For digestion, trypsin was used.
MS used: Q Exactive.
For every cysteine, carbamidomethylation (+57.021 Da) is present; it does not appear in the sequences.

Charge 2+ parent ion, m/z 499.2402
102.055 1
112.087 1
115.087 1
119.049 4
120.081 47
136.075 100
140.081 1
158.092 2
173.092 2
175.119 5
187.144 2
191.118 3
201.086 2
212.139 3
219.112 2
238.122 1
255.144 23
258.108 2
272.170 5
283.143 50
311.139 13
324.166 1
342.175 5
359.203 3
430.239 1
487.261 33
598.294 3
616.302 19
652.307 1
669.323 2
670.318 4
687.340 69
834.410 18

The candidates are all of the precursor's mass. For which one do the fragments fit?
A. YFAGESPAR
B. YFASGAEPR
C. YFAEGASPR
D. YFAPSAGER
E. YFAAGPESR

C, namely YFAEGASPR.

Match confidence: 0.99
Annotation:
mz,ion
102.055,imm(E)
112.087,imm(R-NH3)
120.081,imm(F)
136.075,imm(Y)
158.092,y(1)-NH3
173.092,int AE-CO
175.119,y(1)
191.118,int FA-CO
201.086,int AE
219.112,int FA
255.144,y(2)-NH3
258.108,int AEG
272.170,y(2)
283.143,a(2)
311.139,b(2)
342.175,y(3)-NH3
359.203,y(3)
430.239,y(4)
487.261,y(5)
598.294,y(6)-H2O
616.302,y(6)
669.323,y(7)-H2O
670.318,y(7)-NH3
687.340,y(7)
834.410,y(8)